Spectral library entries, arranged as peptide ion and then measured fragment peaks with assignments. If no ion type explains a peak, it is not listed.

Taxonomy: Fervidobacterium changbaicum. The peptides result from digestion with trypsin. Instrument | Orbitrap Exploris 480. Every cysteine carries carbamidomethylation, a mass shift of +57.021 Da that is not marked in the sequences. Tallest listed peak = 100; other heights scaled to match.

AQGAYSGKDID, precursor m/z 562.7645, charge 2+
134.045	17	y1
136.076	50	immonium Y
183.076	76	b2-NH3
186.124	33	int GK
200.103	100	b2
240.097	12	b3-NH3
257.124	64	b3
273.154	16	int SGK
292.130	9	int GAY
388.182	21	int SGKD
490.255	17	y4
547.272	26	y5
634.300	36	y6
797.366	32	y7
878.391	20	b9
925.424	44	y9
1036.459	10	y10-NH3
Chance of being right: 99%